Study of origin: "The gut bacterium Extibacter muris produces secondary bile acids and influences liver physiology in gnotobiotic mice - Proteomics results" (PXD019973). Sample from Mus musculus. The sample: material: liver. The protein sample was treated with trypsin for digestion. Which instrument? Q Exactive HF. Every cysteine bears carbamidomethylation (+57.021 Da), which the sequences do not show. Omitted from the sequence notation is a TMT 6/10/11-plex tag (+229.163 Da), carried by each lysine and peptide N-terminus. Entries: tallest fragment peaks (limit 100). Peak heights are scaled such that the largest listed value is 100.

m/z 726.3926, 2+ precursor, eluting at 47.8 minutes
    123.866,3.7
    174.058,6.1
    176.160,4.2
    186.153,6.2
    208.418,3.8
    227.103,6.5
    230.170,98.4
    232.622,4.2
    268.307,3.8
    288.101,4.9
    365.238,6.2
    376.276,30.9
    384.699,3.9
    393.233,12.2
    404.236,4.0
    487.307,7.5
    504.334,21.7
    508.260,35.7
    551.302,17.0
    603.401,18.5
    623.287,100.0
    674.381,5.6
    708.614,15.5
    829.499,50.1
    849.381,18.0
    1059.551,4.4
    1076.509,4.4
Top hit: YDDPEVQK (99%)
Elemental formula: C59[13C]8H104N12[15N]2O21; Error: -0.2 ppm; Explained intensity: 83%; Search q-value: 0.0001; Species: Mus musculus; Measured neutral mass: 1450.771 Da; Order not shown by the fragments: P4-E5
Fragment matches: b3 = 623.287, whole tag = 230.170, y5 = 829.499, b2 = 508.260, y1 = 376.276, y2 = 504.334, y3 = 603.401, b5 = 849.381, b1 = 393.233, y2-NH3 = 487.307, internal-PE = 227.103, a1 = 365.238, y7 = 1059.551, b7 = 1076.509